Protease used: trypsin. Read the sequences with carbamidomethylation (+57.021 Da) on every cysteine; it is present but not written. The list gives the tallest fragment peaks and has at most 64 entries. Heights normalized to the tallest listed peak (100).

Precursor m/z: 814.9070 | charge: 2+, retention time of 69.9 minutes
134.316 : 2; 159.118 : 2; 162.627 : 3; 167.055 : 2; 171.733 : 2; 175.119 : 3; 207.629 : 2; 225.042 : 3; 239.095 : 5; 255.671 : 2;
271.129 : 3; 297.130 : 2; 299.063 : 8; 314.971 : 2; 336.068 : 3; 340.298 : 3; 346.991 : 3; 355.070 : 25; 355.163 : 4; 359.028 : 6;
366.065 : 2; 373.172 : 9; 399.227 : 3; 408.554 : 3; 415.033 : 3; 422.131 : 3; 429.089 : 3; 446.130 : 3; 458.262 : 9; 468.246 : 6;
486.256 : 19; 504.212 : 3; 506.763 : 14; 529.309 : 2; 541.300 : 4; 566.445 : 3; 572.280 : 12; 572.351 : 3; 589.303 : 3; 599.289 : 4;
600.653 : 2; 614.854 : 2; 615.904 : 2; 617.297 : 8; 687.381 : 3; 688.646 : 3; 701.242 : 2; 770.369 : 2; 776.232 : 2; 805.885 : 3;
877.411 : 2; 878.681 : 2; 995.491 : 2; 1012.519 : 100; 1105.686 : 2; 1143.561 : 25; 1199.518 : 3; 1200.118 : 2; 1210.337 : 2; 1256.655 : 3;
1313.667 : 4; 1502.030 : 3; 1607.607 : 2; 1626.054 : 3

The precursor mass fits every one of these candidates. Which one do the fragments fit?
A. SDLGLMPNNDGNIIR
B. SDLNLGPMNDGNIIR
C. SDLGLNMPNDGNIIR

A, sequence SDLGLMPNNDGNIIR.

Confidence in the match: 99%
Peak annotations: 175.119 is y1, 355.163 is b4-H2O, 373.172 is b4, 399.227 is int(DLGL), 458.262 is a5, 468.246 is b5-H2O, 486.256 is b5, 506.763 is y9(2+), 572.280 is y10(2+), 572.351 is y5, 589.303 is a6, 599.289 is b6-H2O, 617.297 is b6, 687.381 is y6, 995.491 is y9-NH3, 1012.519 is y9, 1143.561 is y10, 1256.655 is y11, 1313.667 is y12